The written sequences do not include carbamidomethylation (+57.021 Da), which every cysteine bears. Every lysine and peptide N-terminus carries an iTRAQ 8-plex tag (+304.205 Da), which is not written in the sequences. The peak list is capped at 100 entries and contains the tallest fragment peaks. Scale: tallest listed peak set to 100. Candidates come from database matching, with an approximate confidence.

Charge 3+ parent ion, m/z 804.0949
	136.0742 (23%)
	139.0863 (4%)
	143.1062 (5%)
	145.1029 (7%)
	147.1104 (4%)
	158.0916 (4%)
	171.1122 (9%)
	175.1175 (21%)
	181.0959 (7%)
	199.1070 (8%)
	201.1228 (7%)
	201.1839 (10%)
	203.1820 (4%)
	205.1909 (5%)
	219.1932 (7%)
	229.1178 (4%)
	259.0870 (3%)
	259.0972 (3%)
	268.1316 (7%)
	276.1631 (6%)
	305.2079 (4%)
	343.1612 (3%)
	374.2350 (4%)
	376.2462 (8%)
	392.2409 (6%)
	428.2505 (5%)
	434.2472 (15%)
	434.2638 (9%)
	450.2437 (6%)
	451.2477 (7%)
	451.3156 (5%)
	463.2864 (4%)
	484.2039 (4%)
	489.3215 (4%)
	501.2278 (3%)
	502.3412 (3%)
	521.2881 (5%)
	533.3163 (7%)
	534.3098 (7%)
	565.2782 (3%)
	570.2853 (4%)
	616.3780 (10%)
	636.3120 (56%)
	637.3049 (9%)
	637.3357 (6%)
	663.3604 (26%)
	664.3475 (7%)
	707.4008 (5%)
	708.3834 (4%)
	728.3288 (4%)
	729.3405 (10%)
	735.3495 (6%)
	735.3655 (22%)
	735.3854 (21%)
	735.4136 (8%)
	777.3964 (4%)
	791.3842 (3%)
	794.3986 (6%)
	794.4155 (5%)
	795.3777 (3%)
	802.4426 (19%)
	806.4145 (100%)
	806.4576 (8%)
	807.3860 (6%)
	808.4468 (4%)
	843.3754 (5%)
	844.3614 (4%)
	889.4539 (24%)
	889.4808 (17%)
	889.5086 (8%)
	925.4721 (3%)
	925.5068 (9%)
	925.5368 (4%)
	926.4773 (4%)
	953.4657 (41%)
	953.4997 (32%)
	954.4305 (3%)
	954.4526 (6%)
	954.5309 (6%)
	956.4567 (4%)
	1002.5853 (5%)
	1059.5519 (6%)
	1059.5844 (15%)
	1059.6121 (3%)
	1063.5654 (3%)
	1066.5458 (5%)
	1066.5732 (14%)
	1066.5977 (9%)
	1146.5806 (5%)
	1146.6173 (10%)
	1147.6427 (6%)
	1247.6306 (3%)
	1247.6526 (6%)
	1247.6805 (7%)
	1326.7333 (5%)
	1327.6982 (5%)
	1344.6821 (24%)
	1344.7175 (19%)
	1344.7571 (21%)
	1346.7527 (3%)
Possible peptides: {"ESDVAFIPTSGLSGENLITR": "secure, 99%"}
Modified residues: only the fixed ones | Precursor error: -2.7 ppm | Bond coverage: 16 of 19 | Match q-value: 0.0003 | Protein match: HBS1-like protein (HBS1L, A0ABI7X7N3) | Position in protein: 437-456 | Organism: Felis catus | Neutral mass: 2409.263 Da | Order not fixed by the main ion series: G11-L12, G14-E15
Peak annotations: y1-NH3+ = 158.0916; int VA = 171.1122; y1+ = 175.1175; int PT-H2O = 181.0959; int PT = 199.1070; int LS = 201.1228; y2+ = 276.1631; int PTSG = 343.1612; b1+ = 434.2472; y4+ = 502.3412; b2+ = 521.2881; y5+ = 616.3780; b3+ = 636.3120; y13-NH3++ = 664.3475; b4+ = 735.3854; y15-NH3++ = 794.4155; y7+ = 802.4426; b5+ = 806.4145; y8+ = 889.4808; b6+ = 953.4997; y10+ = 1059.5844; b7+ = 1066.5732; y11+ = 1146.6173; y12+ = 1247.6526; y13-NH3+ = 1327.6982; y13+ = 1344.7175

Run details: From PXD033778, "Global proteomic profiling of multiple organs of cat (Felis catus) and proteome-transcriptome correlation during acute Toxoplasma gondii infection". The sample was prepared from Felis catus. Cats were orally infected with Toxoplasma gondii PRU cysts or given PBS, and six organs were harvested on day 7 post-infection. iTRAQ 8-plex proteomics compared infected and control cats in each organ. Experimental condition: time: 7 days post-infection. Peptides were produced with trypsin as the protease. Run on TripleTOF 5600.